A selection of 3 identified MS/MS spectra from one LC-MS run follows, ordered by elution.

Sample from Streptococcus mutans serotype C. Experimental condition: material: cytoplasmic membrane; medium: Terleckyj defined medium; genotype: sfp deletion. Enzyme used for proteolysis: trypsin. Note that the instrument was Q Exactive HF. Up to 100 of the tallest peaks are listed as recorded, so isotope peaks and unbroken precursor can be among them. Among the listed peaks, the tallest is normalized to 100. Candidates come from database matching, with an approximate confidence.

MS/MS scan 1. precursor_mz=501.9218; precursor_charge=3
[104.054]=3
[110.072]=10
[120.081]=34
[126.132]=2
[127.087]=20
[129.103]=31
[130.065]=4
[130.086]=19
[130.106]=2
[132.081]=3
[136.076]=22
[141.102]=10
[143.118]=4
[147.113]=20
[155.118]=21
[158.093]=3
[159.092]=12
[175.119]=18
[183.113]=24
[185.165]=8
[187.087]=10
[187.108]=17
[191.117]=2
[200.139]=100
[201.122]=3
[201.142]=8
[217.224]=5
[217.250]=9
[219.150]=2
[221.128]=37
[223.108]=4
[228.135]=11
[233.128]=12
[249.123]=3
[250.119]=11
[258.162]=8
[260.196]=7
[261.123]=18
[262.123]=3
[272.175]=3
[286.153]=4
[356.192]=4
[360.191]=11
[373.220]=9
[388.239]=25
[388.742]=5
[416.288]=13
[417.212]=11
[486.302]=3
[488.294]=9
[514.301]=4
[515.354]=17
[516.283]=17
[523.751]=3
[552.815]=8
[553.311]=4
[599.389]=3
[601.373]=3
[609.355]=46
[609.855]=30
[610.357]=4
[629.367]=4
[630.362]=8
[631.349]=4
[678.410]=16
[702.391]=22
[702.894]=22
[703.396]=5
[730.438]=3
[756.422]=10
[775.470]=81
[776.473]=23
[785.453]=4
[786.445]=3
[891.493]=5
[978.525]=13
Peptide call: TFNYSGSMKDLLK
Match confidence: fairly high
Bonds covered: 5 of 12 | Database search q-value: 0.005 | Taxon: Streptococcus mutans | Precursor neutral mass: 1502.744 Da
Explained peaks: 104.054 is immonium M, 120.081 is immonium F, 129.103 is y1-18, 130.086 is y1-17, 130.106 is y1-18 13C, 136.076 is immonium Y, 147.113 is y1, 221.128 is a2, 249.123 is b2, 260.196 is y2, 891.493 is y8, 978.525 is y9

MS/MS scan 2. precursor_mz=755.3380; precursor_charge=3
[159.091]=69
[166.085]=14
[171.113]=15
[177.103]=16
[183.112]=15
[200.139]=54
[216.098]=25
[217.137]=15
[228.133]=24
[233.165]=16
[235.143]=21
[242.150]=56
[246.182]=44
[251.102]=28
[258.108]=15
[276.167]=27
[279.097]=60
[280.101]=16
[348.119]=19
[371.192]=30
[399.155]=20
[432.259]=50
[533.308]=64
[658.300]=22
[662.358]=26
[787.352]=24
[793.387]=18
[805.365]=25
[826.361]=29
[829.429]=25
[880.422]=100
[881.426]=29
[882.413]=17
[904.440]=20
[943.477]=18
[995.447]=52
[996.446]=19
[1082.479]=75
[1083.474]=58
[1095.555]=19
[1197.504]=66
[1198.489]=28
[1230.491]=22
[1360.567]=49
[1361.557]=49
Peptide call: IQEADTFVYDSDSMETWVK
Match confidence: high
Bonds covered: 13 of 18 | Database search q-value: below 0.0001 | Taxon: Streptococcus mutans | Precursor neutral mass: 2262.992 Da
Explained peaks: 159.091 is immonium W, 242.150 is b2, 246.182 is y2, 251.102 is internal YD-28, 258.108 is internal QE, 279.097 is internal YD, 280.101 is internal YD 13C, 348.119 is internal SME, 371.192 is b3, 432.259 is y3, 533.308 is y4, 658.300 is b6, 787.352 is b7-18, 793.387 is y6, 805.365 is b7, 880.422 is y7, 881.426 is y7 13C, 904.440 is b8, 995.447 is y8, 996.446 is y8 13C, 1082.479 is y9, 1083.474 is y9 13C, 1197.504 is y10, 1360.567 is y11

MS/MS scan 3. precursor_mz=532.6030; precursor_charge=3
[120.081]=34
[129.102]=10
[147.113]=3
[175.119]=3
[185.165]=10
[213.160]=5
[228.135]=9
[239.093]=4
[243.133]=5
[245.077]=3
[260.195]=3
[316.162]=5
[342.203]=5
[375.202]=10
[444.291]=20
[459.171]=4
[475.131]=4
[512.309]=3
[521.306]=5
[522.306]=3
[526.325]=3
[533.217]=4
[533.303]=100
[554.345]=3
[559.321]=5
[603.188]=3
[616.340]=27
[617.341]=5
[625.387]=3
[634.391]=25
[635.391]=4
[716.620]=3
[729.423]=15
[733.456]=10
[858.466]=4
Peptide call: IDDDEQFVLNFLK
Match confidence: high
Bonds covered: 6 of 12 | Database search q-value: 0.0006 | Taxon: Streptococcus mutans | Precursor neutral mass: 1594.787 Da
Explained peaks: 120.081 is immonium F, 129.102 is y1-18, 147.113 is y1, 260.195 is y2, 375.202 is internal QFV, 459.171 is b4, 475.131 is internal DDDE, 521.306 is y4, 522.306 is y4 13C, 634.391 is y5, 635.391 is y5 13C, 733.456 is y6
Another precursor seems to contribute: IVLEVALELGDGLVR, 3+, precursor 532.65. Ions: 175.119 is y1, 213.160 is b2, 444.291 is y4, 559.321 is y5, 616.340 is y6, 625.387 is b6, 729.423 is y7, 858.466 is y8